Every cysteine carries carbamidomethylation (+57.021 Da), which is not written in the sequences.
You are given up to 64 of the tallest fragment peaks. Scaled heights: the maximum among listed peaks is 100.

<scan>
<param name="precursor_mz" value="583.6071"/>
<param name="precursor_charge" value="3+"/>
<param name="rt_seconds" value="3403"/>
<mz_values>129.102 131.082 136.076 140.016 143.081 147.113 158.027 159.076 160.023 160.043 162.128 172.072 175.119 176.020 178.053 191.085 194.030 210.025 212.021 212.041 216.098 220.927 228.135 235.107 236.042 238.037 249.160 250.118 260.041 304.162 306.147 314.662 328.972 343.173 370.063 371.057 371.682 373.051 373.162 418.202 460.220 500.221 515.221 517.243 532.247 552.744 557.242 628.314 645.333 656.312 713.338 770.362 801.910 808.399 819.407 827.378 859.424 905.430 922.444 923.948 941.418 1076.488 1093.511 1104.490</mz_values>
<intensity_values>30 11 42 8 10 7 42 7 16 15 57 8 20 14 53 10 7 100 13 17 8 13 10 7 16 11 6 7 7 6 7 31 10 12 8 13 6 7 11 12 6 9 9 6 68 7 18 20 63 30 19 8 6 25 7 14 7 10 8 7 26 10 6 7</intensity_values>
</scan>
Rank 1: GGGRGDGVGGGNYLNNER
Reliability: 99%
PTMs: none; Formula: C69H109N27O27; Calculated monoisotopic mass: 1747.7986 Da; Intensity explained: 44%; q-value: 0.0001; From protein: Splicing factor U2af 38 kDa subunit (U2af38, Q94535); Location: 218-235; Protein's organism: Drosophila melanogaster; Residues the ladder does not order: R4-D6
Explained peaks: 175.119 (y1) | 304.162 (y2) | 418.202 (y3) | 532.247 (y4) | 645.333 (y5) | 808.399 (y6) | 922.444 (y7) | 1093.511 (y10) | 172.072 (b3) | 500.221 (b6) | 557.242 (b7) | 656.312 (b8) | 713.338 (b9) | 770.362 (b10) | 827.378 (b11) | 941.418 (b12) | 1104.490 (b13) | 552.744 (b13++) | 515.221 (y4-NH3) | 628.314 (y5-NH3) | 314.662 (y5-NH3++) | 1076.488 (y10-NH3) | 228.135 (internal LN) | 136.076 (immonium Y)

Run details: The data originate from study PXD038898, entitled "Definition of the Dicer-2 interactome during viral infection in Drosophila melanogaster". Sample organism: Drosophila melanogaster. Sample conditions: material: whole adult flies; extract: anti-GFP immunoprecipitate. The digestion used trypsin. Analysis was carried out on Q Exactive.